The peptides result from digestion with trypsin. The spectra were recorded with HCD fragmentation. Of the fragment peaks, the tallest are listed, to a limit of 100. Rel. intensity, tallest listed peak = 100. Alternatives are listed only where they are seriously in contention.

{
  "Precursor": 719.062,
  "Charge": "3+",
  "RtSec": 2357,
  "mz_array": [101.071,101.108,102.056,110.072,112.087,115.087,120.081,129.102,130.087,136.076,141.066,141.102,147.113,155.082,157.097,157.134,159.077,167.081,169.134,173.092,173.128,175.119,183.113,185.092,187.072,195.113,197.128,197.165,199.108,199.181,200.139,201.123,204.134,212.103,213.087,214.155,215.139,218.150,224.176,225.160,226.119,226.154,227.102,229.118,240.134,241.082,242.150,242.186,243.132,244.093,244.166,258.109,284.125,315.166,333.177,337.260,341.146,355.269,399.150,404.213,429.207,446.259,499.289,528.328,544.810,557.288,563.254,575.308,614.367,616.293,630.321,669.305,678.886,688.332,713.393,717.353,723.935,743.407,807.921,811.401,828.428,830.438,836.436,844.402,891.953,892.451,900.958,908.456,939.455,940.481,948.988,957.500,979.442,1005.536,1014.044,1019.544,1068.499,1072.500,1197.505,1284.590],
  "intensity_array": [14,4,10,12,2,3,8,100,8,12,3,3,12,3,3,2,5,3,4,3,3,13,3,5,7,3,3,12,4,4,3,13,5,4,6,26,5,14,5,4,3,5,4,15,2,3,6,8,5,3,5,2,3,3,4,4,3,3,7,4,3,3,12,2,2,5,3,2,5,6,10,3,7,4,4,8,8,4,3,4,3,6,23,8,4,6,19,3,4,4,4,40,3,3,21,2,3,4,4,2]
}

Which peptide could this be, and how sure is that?
KLLEGEEERLKLSPSPSSR
Reliability: 0.99
Other candidates: none close

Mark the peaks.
{"101.108": "a1", "102.056": "imm. E", "112.087": "imm. R-NH3", "169.134": "b3-H2O++", "175.119": "y1", "224.176": "b2-H2O", "225.160": "b2-NH3", "242.186": "b2", "337.260": "b3-H2O", "355.269": "b3", "429.207": "y4-NH3", "614.367": "y11++", "630.321": "y6", "678.886": "y12++", "713.393": "p-NH3+++", "717.353": "y7", "743.407": "y13++", "807.921": "y14++", "830.438": "y8", "836.436": "y15++", "891.953": "y16-H2O++", "892.451": "y16-NH3++", "900.958": "y16++", "948.988": "y17-NH3++", "957.500": "y17++", "1005.536": "y18-NH3++", "1014.044": "y18++"}

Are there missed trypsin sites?
Missed sites: 3, after K1, R9 and K11.

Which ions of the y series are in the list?
y1, y6, y7, y8, y11, y12, y13, y14, y15, y16, y17 and y18.

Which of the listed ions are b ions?
b2 and b3.